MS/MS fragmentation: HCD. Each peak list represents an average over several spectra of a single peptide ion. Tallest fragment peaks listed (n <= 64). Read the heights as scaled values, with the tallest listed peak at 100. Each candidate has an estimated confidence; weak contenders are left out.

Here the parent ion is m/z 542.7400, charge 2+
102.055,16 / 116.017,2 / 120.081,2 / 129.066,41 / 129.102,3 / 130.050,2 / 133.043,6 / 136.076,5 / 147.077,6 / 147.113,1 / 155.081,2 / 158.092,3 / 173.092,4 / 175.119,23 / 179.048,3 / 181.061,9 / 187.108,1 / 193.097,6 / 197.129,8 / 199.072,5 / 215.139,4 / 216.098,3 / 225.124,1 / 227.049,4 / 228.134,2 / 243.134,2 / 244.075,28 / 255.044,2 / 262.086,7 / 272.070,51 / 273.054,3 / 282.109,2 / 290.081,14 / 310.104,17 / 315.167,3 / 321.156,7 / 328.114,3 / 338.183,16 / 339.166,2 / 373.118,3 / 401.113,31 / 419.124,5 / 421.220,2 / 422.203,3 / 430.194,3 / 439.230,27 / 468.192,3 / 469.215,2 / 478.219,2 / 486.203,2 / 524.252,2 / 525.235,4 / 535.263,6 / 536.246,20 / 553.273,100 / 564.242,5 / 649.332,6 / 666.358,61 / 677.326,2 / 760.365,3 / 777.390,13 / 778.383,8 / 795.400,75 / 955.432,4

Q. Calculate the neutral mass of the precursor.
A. 1083.465 Da, obtained as 2 × (m/z − 1.00728).

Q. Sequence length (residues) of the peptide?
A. The peptide is 8 residues long.

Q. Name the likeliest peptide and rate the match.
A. EC(+57.02)EINTYR
Probability: 99%

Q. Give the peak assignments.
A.
102.06  a1
133.04  immonium C(cam)
136.08  immonium Y
158.09  y1-NH3
175.12  y1
215.14  internal-EI-CO
216.10  internal-NT
225.12  internal-EI-H2O
228.13  internal-IN
243.13  internal-EI
262.09  a2
272.07  b2-H2O
290.08  b2
321.16  y2-NH3
338.18  y2
401.11  b3-H2O
419.12  b3
421.22  y3-H2O
422.20  y3-NH3
439.23  y3
469.22  y7-H2O++
478.22  y7++
535.26  y4-H2O
536.25  y4-NH3
553.27  y4
649.33  y5-NH3
666.36  y5
777.39  y6-H2O
778.38  y6-H2O isotope
795.40  y6
955.43  y7

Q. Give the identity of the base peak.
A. m/z 553.273: y4, the last 4 residues (NTYR), charge 1+.